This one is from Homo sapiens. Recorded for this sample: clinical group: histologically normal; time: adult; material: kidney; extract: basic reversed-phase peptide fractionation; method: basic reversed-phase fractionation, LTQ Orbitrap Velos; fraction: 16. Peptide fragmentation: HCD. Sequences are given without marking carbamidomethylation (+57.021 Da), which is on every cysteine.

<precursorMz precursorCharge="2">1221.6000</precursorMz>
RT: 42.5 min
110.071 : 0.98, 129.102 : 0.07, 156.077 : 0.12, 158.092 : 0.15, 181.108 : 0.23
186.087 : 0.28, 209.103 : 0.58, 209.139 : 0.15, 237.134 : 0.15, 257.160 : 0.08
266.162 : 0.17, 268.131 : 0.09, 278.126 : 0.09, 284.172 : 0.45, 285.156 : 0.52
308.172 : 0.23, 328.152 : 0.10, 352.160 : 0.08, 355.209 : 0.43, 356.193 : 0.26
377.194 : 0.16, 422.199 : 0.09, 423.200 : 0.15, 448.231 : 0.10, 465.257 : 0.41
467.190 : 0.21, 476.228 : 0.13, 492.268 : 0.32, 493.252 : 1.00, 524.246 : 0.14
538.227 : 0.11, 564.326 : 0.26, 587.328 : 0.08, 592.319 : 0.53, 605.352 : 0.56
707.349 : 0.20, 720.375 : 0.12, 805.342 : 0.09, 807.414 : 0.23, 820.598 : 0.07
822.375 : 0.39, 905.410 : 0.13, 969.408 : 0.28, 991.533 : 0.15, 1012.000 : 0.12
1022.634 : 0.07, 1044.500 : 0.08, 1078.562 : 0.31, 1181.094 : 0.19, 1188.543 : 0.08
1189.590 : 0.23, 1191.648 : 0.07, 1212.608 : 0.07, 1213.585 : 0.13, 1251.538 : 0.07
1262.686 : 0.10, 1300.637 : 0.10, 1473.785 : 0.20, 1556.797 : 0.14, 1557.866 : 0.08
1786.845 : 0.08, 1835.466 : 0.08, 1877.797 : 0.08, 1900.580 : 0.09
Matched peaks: 284.17 y2 +HK | 355.21 y3 +A | 492.27 y4 +H | 605.35 y5 +L | 720.38 y6 +D | 807.41 y7 +S | 991.53 y9 +AL | 1078.56 y10 +S | 1191.65 y11 +L | 1262.69 y12 +A | 1473.79 y14 +PN | 186.09 b2 +NA | 285.16 b3 +V | 356.19 b4 +A | 493.25 b5 +H | 592.32 b6 +V | 707.35 b7 +D | 822.38 b8 +D | 969.41 b9 +M(+15.99) | 1251.54 b12 +PNA | 1044.50 b20++ | 129.10 y1-H2O | 266.16 y2-H2O | 587.33 y11-H2O++ | 268.13 b3-NH3 | 476.23 b5-NH3 | 805.34 b8-NH3 | 905.41 b9-CH4SO | 1300.64 b13-CH4SO | 158.09 a2 | 257.16 a3 | 465.26 a5 | 564.33 a6 | 1189.59 prec-CH4SO++ | 181.11 internal-AH-CO | 209.10 internal-AH | 209.14 internal-HV-CO | 237.13 internal-HV | 308.17 internal-VAH | 352.16 internal-HVD | 423.20 internal-AHVD | 467.19 internal-HVDD | 110.07 immonium H
Putative peptide: NAVAHVDDM(+15.99)PNALSALSDLHAHK
Confidence: very strong, 99%
Mods: oxidation on M9
Theoretical neutral mass: 2441.1758 Da
Precursor error: +4.0 ppm
Intensity explained: 84%
Cleavages seen: 18 of 22
Species: Homo sapiens
Observed mass: 2441.185 Da